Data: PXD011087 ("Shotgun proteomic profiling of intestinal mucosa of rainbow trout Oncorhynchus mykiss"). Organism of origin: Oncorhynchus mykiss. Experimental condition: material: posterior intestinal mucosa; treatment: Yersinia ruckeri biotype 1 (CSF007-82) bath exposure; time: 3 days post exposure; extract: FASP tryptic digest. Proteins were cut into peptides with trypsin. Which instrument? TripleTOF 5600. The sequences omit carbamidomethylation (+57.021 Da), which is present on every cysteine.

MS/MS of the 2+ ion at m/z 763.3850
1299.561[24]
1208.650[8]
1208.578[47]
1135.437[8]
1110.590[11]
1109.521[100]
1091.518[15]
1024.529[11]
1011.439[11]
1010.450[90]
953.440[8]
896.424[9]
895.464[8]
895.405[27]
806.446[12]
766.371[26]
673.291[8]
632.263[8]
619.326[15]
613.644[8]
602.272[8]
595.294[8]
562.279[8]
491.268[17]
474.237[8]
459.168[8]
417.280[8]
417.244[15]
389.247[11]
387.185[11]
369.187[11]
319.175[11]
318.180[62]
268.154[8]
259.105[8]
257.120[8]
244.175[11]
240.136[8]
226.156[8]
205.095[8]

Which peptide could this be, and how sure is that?
GFIVVDEFQNTTR [99%]

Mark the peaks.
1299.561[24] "?"
1208.650[8] "?"
1208.578[47] "y10"
1135.437[8] "?"
1110.590[11] "?"
1109.521[100] "y9"
1091.518[15] "y9-H2O"
1024.529[11] "?"
1011.439[11] "?"
1010.450[90] "y8"
953.440[8] "?"
896.424[9] "?"
895.464[8] "?"
895.405[27] "y7"
806.446[12] "?"
766.371[26] "y6"
673.291[8] "?"
632.263[8] "?"
619.326[15] "y5"
613.644[8] "?"
602.272[8] "?"
595.294[8] "?"
562.279[8] "?"
491.268[17] "?"
474.237[8] "y4-NH3"
459.168[8] "?"
417.280[8] "?"
417.244[15] "b4"
389.247[11] "?"
387.185[11] "?"
369.187[11] "?"
319.175[11] "?"
318.180[62] "b3"
268.154[8] "?"
259.105[8] "?"
257.120[8] "?"
244.175[11] "?"
240.136[8] "?"
226.156[8] "?"
205.095[8] "b2"

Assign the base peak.
It is y9 at m/z 1109.521: the last 9 residues (VDEFQNTTR), charge 1+.

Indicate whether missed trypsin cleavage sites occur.
There are none.

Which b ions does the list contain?
b2, b3 and b4.

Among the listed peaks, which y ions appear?
y5, y6, y7, y8, y9 and y10.